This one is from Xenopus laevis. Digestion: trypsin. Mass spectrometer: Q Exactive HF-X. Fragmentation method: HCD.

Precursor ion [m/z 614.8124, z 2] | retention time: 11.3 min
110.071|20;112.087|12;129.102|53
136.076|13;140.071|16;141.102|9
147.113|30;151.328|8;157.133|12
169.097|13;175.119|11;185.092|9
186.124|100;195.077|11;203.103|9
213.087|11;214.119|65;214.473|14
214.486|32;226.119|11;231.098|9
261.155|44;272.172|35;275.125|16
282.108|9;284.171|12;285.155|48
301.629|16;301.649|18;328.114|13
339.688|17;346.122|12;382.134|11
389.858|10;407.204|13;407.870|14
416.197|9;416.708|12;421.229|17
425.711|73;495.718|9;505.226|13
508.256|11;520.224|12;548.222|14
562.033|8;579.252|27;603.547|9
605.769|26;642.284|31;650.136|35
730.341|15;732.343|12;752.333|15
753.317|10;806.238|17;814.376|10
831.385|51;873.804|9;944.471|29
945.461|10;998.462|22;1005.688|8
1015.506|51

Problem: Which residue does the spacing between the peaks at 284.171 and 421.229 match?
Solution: Gap 137.058: histidine (H), residue mass 137.059.

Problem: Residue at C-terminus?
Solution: Lysine [K].

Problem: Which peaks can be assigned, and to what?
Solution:
110.071 Imm-H
129.102 y1-H2O
147.113 y1
186.124 a2
214.119 b2
284.171 y2
285.155 b3
416.197 y7++
421.229 y3
508.256 y9++
730.341 y6
831.385 y7
944.471 y8
945.461 b9
1015.506 y9

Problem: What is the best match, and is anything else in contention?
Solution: NVAITDGHHHK [99%]

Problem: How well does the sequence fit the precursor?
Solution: That is an error of -0.5 ppm, since the calculated m/z is 614.8127.